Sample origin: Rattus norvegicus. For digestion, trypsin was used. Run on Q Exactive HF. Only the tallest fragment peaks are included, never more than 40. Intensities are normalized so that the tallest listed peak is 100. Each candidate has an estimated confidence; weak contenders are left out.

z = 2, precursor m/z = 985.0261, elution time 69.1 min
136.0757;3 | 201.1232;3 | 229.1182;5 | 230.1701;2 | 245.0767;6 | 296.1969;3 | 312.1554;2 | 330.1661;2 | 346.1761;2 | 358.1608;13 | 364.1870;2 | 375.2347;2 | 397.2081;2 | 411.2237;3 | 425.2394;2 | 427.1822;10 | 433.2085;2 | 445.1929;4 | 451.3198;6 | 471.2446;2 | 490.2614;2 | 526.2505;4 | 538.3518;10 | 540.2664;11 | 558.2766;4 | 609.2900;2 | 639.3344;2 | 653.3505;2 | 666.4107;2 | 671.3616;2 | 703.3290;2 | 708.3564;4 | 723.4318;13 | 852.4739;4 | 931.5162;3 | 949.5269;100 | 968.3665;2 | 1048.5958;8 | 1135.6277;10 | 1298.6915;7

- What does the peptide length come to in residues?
  Residues: 15.

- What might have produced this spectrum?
  IDELSLYSVPEGQSK(+304.21), probability 0.99

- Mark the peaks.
  949.5269: y6 | 723.4318: y4 | 358.1608: b3 | 540.2664: b5-18 | 1135.6277: y8 | 538.3518: y2 | 1048.5958: y7 | 1298.6915: y9 | 451.3198: y1 | 245.0767: internal DE | 229.1182: b2 | 558.2766: b5 | 852.4739: y5 | 445.1929: internal DELS | 201.1232: a2 | 931.5162: y6-18 | 136.0757: imm. Y | 471.2446: b4 | 666.4107: y3 | 346.1761: internal SLY-18 | 653.3505: b6-18 | 364.1870: internal SLY | 330.1661: a3 | 671.3616: b6

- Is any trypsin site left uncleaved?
  No missed cleavages.

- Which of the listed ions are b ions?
  b2, b3, b4, b5 and b6.

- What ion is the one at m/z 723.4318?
  m/z 723.4318 is identified as y4, representing the last 4 residues (GQSK), charge 1+.

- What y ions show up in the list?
  y1, y2, y3, y4, y5, y6, y7, y8 and y9.